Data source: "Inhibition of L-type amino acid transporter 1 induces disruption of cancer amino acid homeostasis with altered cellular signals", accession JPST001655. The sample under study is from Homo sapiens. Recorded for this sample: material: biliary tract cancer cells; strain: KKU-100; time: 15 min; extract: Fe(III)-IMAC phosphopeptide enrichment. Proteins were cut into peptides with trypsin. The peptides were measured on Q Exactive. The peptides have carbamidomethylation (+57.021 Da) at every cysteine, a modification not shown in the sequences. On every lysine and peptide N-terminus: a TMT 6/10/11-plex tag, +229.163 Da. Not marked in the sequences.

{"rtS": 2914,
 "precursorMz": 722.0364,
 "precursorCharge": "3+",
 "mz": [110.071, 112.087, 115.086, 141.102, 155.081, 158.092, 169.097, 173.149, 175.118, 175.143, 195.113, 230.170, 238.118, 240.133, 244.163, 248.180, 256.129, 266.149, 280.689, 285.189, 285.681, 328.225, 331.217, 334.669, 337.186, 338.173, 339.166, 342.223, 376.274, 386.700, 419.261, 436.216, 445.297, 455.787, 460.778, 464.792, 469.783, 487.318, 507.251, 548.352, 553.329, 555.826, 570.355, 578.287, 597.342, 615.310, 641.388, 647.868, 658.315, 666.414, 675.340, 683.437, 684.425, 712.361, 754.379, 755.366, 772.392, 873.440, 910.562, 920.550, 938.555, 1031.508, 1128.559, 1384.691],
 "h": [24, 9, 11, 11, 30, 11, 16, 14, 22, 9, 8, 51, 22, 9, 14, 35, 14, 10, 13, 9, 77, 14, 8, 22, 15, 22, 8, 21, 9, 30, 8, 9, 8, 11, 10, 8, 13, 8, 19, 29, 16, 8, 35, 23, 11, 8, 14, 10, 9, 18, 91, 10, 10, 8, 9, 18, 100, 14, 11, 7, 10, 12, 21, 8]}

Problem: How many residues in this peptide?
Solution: 19 residues in total.

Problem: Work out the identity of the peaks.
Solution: y1 175.12, y4 436.22, y5 507.25, y6 578.29, y7 675.34, y7++ 338.17, y8 772.39, y8++ 386.70, y9 873.44, y11 1031.51, y12 1128.56, y13++ 615.31, b1 331.22, b2 487.32, b2++ 244.16, b3++ 334.67, y1-NH3 158.09, y7-NH3 658.32, y8-H2O 754.38, y8-NH3 755.37, b3-H3PO4 570.36, b3-H3PO4++ 285.68, b4-H3PO4 683.44, b4-H3PO4++ 342.22, b6-H3PO4++ 419.26, b7-H3PO4 938.56, b7-H3PO4++ 469.78, b10-H3PO4++ 597.34, b11-H3PO4++ 647.87, int(PA-CO) 141.10, int(PG) 155.08, int(PA) 169.10, int(PP) 195.11, int(PGT-H2O) 238.12, int(PAA) 240.13, int(PGT) 256.13, int(PPA) 266.15, int(PPAA) 337.19, R-NH3 immonium 112.09, whole tag 230.17

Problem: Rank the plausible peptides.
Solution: TRT[Phospho]LPGTPGTTPPAASSSR [0.99]

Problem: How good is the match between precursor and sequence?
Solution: Error in ppm: -0.7 (calculated m/z 722.0369).

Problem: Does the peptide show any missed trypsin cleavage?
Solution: The count is 1, after R2.